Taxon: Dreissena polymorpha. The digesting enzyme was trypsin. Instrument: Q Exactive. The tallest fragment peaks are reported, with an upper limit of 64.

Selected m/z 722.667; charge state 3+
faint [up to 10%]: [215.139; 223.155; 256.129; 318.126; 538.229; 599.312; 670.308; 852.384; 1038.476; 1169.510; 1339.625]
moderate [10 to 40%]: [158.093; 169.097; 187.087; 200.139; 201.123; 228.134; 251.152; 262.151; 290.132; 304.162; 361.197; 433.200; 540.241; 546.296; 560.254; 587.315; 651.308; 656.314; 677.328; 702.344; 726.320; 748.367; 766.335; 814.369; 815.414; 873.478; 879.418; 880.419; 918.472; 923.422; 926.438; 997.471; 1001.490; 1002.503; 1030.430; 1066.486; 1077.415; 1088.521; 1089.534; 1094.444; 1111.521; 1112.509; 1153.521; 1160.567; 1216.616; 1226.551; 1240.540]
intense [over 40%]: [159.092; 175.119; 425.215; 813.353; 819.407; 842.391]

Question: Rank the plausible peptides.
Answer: MWKDHELDGGALSWDSYR (highly likely)

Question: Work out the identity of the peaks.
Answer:
m/z 175.119: y1
m/z 425.215: y3
m/z 540.241: y4
m/z 726.320: y5
m/z 813.353: y6
m/z 926.438: y7
m/z 997.471: y8
m/z 1111.521: y10
m/z 1226.551: y11
m/z 1339.625: y12
m/z 670.308: y12++
m/z 318.126: b2
m/z 1169.510: b10
m/z 1240.540: b11
m/z 677.328: b12++
m/z 158.093: y1-NH3
m/z 923.422: b7-NH3
m/z 290.132: a2
m/z 201.123: internal-LS
m/z 159.092: imm(W)

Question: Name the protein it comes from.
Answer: Reticulocalbin-3 (DPMN_033886, A0A9D4M4L9), residues 115 to 132.